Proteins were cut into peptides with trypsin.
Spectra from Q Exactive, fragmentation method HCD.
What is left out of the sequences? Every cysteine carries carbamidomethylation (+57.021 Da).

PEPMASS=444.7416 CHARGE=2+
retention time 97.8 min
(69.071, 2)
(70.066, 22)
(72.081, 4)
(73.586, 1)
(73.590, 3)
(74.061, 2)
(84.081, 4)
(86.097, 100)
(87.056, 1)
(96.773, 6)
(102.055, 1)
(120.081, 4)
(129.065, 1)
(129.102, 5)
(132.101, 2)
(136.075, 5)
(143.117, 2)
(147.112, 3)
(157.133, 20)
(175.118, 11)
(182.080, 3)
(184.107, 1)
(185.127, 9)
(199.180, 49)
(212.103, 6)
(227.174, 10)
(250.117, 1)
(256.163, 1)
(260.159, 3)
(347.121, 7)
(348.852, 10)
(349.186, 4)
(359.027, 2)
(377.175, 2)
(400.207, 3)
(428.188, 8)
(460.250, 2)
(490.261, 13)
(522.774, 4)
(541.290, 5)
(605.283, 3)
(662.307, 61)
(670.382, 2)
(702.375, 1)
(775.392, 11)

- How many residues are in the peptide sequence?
  8 residues long.

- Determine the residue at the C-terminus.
  That is arginine (R).

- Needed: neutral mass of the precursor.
  887.469 Da, from (m/z − 1.00728) × 2.

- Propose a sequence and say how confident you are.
  IIGDLSDR
Assignment confidence: very strong

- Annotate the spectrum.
  L/I immonium 86.097
y1 175.118
a2 199.180
b2 227.174
y3 377.175
y4 490.261
y5 605.283
y6 662.307
y7 775.392